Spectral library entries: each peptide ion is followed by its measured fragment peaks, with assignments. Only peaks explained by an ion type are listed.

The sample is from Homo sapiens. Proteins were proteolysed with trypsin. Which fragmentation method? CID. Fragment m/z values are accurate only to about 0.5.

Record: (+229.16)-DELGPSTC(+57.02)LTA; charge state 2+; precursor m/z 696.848
463.98|0.118 y4
474.22|0.175 b2
565.04|0.108 y5
587.06|0.196 b3
651.98|1.000 y6
687.72|0.462 p-18^2+
806.21|0.091 y8
919.32|0.101 y9
929.31|0.232 b7
1089.23|0.113 b8
Chance of being right: 0.99

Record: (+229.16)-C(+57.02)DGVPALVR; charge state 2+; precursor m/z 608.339
362.12|0.113 a1
390.13|0.171 b1
505.31|0.988 b2
538.26|0.171 y5-17
555.36|0.212 y5
556.23|0.090 y5 isotope
562.25|0.171 b3
599.40|0.406 p-18^2+
661.21|0.530 b4
662.34|0.127 b4 isotope
711.43|1.000 y7
712.38|0.239 y7 isotope
826.32|0.234 y8
829.45|0.175 b6
942.52|0.222 b7
943.66|0.096 b7 isotope
Chance of being right: 0.99